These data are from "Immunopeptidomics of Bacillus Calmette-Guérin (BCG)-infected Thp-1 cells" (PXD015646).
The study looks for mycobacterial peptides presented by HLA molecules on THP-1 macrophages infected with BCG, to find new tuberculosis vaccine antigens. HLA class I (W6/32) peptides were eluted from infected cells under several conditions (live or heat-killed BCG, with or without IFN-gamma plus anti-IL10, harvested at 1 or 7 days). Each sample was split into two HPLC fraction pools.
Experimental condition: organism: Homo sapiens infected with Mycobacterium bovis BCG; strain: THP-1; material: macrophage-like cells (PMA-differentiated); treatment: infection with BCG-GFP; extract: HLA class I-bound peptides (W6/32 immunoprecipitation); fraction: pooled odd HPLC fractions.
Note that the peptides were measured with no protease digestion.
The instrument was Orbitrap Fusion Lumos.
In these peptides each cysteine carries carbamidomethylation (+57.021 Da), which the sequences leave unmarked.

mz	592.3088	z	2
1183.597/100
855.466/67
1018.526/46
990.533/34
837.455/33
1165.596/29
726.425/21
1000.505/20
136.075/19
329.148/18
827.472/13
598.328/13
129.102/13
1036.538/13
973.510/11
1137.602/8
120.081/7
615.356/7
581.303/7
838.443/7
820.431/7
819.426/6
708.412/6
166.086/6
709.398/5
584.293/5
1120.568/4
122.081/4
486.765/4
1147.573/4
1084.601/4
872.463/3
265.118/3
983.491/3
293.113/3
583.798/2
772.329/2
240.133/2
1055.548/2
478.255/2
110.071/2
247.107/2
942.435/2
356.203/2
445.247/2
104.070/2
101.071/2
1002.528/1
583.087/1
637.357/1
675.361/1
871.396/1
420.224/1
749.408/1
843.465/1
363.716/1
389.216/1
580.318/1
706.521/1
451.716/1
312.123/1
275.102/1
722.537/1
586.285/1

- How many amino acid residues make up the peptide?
  9 residues in total.

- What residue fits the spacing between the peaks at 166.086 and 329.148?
  The gap is 163.062, which matches tyrosine (Y), residue mass 163.063.

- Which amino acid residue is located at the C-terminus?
  That is phenylalanine (F).

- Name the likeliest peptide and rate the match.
  QARLEKEYF
Match probability: 0.99
Alternatives: nothing close

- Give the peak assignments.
  b7 855.466
b8 1018.526
a8 990.533
b7-H2O 837.455
b6 726.425
imm(Y) 136.075
y2 329.148
a7 827.472
b5 598.328
imm(F) 120.081
b5-NH3 581.303
b7-NH3 838.443
b6-H2O 708.412
y1 166.086
b6-NH3 709.398
int. EY-CO 265.118
int. EY 293.113
p-NH3++ 583.798
y8 1055.548
b3 356.203
a1 101.071
b6++ 363.716
b5-H2O 580.318
int. EY-H2O 275.102
y4 586.285

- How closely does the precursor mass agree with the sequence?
  Compared with the calculated m/z (592.3089), the error amounts to -0.2 ppm.